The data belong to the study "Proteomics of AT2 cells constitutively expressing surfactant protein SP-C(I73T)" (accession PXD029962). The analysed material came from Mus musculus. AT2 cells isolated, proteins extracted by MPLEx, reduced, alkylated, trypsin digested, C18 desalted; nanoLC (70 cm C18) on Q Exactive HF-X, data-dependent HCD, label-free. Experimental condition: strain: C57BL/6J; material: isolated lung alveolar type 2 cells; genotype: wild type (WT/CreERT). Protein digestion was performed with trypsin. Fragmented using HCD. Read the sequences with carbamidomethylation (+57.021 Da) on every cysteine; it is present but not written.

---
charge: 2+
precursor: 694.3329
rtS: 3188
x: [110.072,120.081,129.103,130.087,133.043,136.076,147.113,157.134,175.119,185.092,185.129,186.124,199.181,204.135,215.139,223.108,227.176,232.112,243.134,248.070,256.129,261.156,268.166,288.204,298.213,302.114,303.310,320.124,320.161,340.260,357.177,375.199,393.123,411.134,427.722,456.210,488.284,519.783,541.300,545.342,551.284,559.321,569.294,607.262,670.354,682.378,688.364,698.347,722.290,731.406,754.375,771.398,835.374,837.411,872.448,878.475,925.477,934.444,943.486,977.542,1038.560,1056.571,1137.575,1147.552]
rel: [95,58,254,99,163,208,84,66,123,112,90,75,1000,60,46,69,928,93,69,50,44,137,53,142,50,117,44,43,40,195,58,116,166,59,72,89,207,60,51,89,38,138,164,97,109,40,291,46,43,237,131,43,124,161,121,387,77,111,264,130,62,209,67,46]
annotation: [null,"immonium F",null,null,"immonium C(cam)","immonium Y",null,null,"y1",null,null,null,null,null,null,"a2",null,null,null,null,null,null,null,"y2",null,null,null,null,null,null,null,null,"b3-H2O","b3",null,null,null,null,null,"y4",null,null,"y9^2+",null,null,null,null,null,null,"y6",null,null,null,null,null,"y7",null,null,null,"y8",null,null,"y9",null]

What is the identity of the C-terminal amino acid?
That is arginine (R).

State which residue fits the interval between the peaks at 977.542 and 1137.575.
Gap 160.033: cysteine (C) with carbamidomethylation, residue mass 160.031.

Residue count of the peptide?
Residue count: 11.

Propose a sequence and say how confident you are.
#1 YSCVFGEKELR (0.90)

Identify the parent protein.
Embigin (Emb, P21995), residues 143 to 153.